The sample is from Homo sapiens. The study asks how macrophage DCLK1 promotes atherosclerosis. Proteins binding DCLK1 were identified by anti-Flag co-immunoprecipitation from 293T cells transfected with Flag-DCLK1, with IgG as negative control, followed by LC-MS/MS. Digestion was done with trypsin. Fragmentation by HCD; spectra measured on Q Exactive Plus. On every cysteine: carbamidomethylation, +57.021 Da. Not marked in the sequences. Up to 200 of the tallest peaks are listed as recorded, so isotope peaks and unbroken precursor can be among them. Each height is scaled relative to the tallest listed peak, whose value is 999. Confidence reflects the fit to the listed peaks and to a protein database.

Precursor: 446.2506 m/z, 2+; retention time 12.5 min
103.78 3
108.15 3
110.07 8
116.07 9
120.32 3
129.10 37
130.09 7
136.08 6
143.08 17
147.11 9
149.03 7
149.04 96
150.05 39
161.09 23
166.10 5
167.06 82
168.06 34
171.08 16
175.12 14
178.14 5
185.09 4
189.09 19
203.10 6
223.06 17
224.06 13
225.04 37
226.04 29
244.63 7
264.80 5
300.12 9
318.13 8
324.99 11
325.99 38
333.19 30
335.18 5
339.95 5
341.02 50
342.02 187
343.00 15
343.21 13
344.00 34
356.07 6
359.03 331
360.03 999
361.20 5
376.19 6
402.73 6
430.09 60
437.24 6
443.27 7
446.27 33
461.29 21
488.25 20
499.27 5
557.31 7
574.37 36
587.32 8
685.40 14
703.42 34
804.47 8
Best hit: STEIKWK
Assignment confidence: 90%
Not ruled out: none found
Precursor mass error: +0.5 ppm
Backbone bonds with an ion: 6 of 6
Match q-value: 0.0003
From protein: Protein SET (SET, Q01105)
Taxon: Homo sapiens
Neutral mass: 890.487 Da
Explained peaks: 129.10 y1-H2O, 130.09 y1-NH3, 147.11 y1, 161.09 a2, 171.08 b2-H2O, 189.09 b2, 300.12 b3-H2O, 318.13 b3, 333.19 y2, 343.21 y5-H2O++, 402.73 y6++, 437.24 p-H2O++, 443.27 y3-H2O, 461.29 y3, 574.37 y4, 685.40 y5-H2O, 703.42 y5, 804.47 y6